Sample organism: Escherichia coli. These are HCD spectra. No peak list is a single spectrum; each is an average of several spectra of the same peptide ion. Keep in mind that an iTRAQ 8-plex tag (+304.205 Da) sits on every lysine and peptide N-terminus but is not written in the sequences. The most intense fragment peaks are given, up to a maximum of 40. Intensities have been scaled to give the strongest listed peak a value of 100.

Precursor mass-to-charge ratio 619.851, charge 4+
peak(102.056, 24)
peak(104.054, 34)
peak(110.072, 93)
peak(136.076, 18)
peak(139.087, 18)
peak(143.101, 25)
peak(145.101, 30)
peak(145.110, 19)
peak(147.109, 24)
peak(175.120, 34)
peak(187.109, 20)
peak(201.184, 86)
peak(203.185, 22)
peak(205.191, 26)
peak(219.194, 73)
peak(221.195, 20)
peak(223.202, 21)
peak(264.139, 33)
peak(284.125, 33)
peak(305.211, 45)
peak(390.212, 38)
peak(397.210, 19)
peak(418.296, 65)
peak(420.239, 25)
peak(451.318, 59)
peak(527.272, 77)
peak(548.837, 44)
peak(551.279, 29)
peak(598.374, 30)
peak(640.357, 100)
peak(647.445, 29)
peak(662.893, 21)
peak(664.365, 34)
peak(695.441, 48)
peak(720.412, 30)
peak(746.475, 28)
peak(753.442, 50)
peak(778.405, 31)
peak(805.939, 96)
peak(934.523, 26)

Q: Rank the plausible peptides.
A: LMDKVEN(deam)GNIILHTNR
How sure: 95%
Lower-ranked matches: LMDKVENGN(deam)IILHTNR (5%)

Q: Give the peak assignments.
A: 640.357 y5, 805.939 b9++, 110.072 imm H, 527.272 y4, 418.296 b1, 753.442 y6, 305.211 whole tag, 548.837 b4++, 390.212 y3, 104.054 imm M, 175.120 y1, 664.365 b3, 264.139 y4++, 598.374 b5++, 720.412 b7++, 102.056 imm E, 662.893 b6++